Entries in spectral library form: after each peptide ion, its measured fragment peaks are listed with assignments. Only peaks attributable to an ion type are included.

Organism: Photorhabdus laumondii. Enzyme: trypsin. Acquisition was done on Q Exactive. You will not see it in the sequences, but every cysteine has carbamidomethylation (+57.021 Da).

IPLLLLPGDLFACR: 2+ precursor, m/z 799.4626
120.081 : 1 (imm(F))
175.119 : 2 (y1)
183.149 : 12 (a2)
199.181 : 2 (int. LL-CO)
211.144 : 26 (b2)
227.176 : 6 (int. LL)
296.234 : 1 (a3)
306.217 : 1 (b3-H2O)
324.229 : 40 (b3)
340.260 : 5 (int. LLL)
409.318 : 15 (a4)
437.313 : 42 (b4)
468.225 : 3 (y8²⁺)
522.402 : 11 (a5)
524.764 : 1 (y9²⁺)
550.397 : 30 (b5)
553.253 : 1 (y4)
635.486 : 5 (a6)
663.481 : 5 (b6)
666.340 : 12 (y5)
742.922 : 2 (y13²⁺)
781.364 : 1 (y6)
838.389 : 3 (y7)
918.418 : 3 (y8-NH3)
935.441 : 100 (y8)
1048.525 : 30 (y9)
1161.610 : 24 (y10)
1274.695 : 11 (y11)
1387.781 : 7 (y12)
1484.834 : 1 (y13)
Probability: 99%

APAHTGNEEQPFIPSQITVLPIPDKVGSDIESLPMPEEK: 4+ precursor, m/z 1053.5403
295.140 : 13 (int. PSQ-H2O)
313.151 : 24 (int. PSQ)
341.182 : 9 (int. PDK)
358.212 : 12 (int. PFI)
426.235 : 22 (int. IPSQ)
502.251 : 43 (y4)
518.229 : 19 (b10²⁺)
527.282 : 10 (int. PSQIT)
566.755 : 16 (b11²⁺)
626.359 : 9 (int. PSQITV)
640.289 : 30 (b12²⁺)
696.831 : 14 (b13²⁺)
730.344 : 61 (y6)
778.349 : 6 (b8)
843.427 : 6 (y7)
907.391 : 15 (b9)
909.451 : 10 (b17²⁺)
930.462 : 13 (y8)
935.961 : 41 (y17²⁺)
940.504 : 8 (y26³⁺)
1000.999 : 7 (b19-NH3²⁺)
1009.501 : 5 (b19²⁺)
1017.444 : 7 (b10-H2O)
1035.450 : 78 (b10)
1041.030 : 53 (y19²⁺)
1059.506 : 12 (y9)
1097.571 : 28 (y20²⁺)
1147.108 : 8 (y21²⁺)
1147.606 : 13 (y21²⁺ M+1)
1172.589 : 9 (y10)
1197.632 : 31 (y22²⁺)
1254.182 : 10 (y23²⁺)
1254.672 : 20 (y23²⁺ M+1)
1279.573 : 26 (b12)
1361.723 : 6 (y25²⁺)
1364.664 : 10 (a13)
1374.647 : 6 (y12)
1375.639 : 8 (b13-NH3)
1392.657 : 100 (b13)
1401.737 : 6 (y26-NH3²⁺)
1410.244 : 75 (y26²⁺)
1431.667 : 16 (y13)
1530.745 : 7 (y14)
1588.852 : 6 (y29²⁺)
1870.915 : 16 (y17)
2081.064 : 18 (y19)
2194.139 : 6 (y20)
Probability: 99%

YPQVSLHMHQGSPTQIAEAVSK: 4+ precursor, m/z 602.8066
171.113 : 18 (int. AV)
201.087 : 21 (int. AE)
216.134 : 14 (y2-H2O)
226.119 : 18 (int. PQ)
233.129 : 19 (a2)
234.145 : 59 (y2)
261.124 : 16 (b2)
272.124 : 31 (int. AEA)
273.120 : 12 (int. QGS)
325.187 : 12 (int. PQV)
327.168 : 15 (int. PTQ)
333.214 : 21 (y3)
371.195 : 11 (int. AEAV)
385.209 : 11 (int. IAEA)
389.181 : 11 (b3)
404.251 : 40 (y4)
414.237 : 18 (y8-H2O²⁺)
455.884 : 17 (b12³⁺)
488.248 : 17 (b4)
521.923 : 14 (b14³⁺)
533.294 : 56 (y5)
594.312 : 14 (y12²⁺)
611.296 : 11 (b10²⁺)
639.805 : 13 (b11²⁺)
674.314 : 68 (b12-H2O²⁺)
683.323 : 80 (b12²⁺)
717.415 : 100 (y7)
773.368 : 70 (b14-H2O²⁺)
782.375 : 28 (b14²⁺)
828.449 : 26 (y8-NH3)
837.399 : 22 (b15-H2O²⁺)
845.475 : 27 (y8)
1093.529 : 12 (b9)
Probability: 99%

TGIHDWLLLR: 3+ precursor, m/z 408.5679
86.097 : 100 (imm(L/I))
110.072 : 40 (imm(H))
131.082 : 8 (a2)
158.093 : 4 (y1-NH3)
159.077 : 7 (b2)
159.092 : 20 (imm(W))
175.119 : 39 (y1)
199.181 : 6 (int. LL-CO)
201.147 : 4 (y3²⁺)
227.175 : 3 (int. LL)
251.150 : 6 (int. IH)
253.093 : 16 (int. HD)
271.176 : 7 (y2-NH3)
288.203 : 39 (y2)
308.172 : 8 (int. GIH)
384.260 : 3 (y3-NH3)
401.287 : 73 (y3)
423.199 : 8 (int. GIHD)
439.172 : 4 (int. HDW)
467.767 : 3 (y7-H2O²⁺)
476.772 : 46 (y7²⁺)
506.237 : 6 (b5-H2O)
514.372 : 22 (y4)
524.248 : 14 (b5)
533.317 : 3 (y8²⁺)
561.825 : 16 (y9²⁺)
682.329 : 6 (a6)
692.315 : 4 (b6-H2O)
700.450 : 17 (y5)
710.325 : 11 (b6)
815.478 : 24 (y6)
816.494 : 5 (y6 M+1)
823.417 : 3 (b7)
952.533 : 6 (y7)
Probability: 99%

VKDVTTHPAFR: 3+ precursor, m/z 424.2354
101.108 : 2 (imm(K))
110.072 : 57 (imm(H))
169.098 : 3 (int. PA)
175.120 : 9 (y1)
187.108 : 29 (int. DV-CO)
211.122 : 2 (int. TH-CO)
211.143 : 3 (b2-NH3)
215.103 : 14 (int. DV)
228.171 : 7 (b2)
239.114 : 4 (int. TH)
244.129 : 3 (int. KD)
245.642 : 29 (y4²⁺)
298.140 : 4 (int. DVT-H2O)
305.162 : 3 (y2-NH3)
314.172 : 16 (y5²⁺)
316.149 : 4 (int. DVT)
322.151 : 2 (int. TTH-H2O)
322.188 : 4 (y2)
340.162 : 3 (int. TTH)
343.198 : 6 (b3)
364.696 : 6 (y6²⁺)
391.212 : 17 (b7²⁺)
393.225 : 10 (y3)
406.217 : 2 (y7-H2O²⁺)
415.220 : 20 (y7²⁺)
464.754 : 13 (y8²⁺)
473.251 : 5 (y4-NH3)
490.278 : 100 (y4)
513.262 : 4 (y9-H2O²⁺)
522.268 : 51 (y9²⁺)
577.308 : 2 (y10-H2O²⁺)
577.806 : 5 (y10-NH3²⁺)
586.315 : 28 (y10²⁺)
627.337 : 21 (y5)
644.365 : 2 (b6)
728.384 : 17 (y6)
781.422 : 2 (b7)
829.431 : 25 (y7)
928.501 : 4 (y8)
1043.525 : 4 (y9)
Probability: 99%